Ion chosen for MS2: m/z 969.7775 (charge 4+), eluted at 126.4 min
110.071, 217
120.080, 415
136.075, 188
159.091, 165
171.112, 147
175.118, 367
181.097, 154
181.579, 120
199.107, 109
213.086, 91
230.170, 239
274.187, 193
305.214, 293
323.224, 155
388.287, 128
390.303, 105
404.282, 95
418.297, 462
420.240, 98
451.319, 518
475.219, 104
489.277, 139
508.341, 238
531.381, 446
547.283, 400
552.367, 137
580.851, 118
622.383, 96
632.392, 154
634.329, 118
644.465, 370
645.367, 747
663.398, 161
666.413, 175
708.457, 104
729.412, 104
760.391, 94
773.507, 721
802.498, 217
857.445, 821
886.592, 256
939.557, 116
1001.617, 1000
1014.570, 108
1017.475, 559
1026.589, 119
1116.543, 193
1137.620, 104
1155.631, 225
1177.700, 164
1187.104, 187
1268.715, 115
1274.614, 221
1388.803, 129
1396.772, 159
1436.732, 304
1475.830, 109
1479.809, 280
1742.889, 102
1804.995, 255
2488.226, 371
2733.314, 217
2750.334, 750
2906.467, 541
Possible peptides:
1) (tmtpro)-LILELDPTFEPIPTHLNALGISAVC(cam)PDGVGSGLR	90%
PTMs: a TMTpro tag on the N-terminus and carbamidomethylation on C25 | Molecular formula: C168[13C]7H284N42[15N]2O52S | Theoretical neutral mass: 3875.0828 Da | Share of listed intensity explained: 51% | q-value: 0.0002 | From protein: Tensin-3 (Tns3, Q5SSZ5) | Neutral mass: 3875.081 Da
Assigned peaks:
| m/z | ion |
|---|---|
| 110.071 | H immonium |
| 120.080 | F immonium |
| 171.112 | int. LG |
| 175.118 | y1 |
| 181.097 | int. PT-H2O |
| 199.107 | int. PT |
| 213.086 | int. DP |
| 305.214 | cleaved tag |
| 390.303 | a1 |
| 418.297 | b1 |
| 475.219 | int. PTFE |
| 489.277 | y5 |
| 531.381 | b2 |
| 634.329 | int. PTHLNA |
| 644.465 | b3 |
| 645.367 | y7 |
| 760.391 | y8 |
| 773.507 | b4 |
| 857.445 | y9 |
| 886.592 | b5 |
| 1001.617 | b6 |
| 1017.475 | y10 |
| 1116.543 | y11 |
| 1274.614 | y13 |
| 1475.830 | b10 |
| 1742.889 | y18 |

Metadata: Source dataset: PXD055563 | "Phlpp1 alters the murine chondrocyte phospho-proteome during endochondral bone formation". This sample is of Mus musculus origin. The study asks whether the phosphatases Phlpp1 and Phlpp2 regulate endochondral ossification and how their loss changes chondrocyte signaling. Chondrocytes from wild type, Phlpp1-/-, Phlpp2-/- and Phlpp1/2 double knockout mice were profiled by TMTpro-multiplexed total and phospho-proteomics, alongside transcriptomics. The sample: material: chondrocytes; extract: total protein (unenriched); fraction: 12. Enzymatic digestion was performed using trypsin. Spectra were acquired on Orbitrap Fusion Lumos.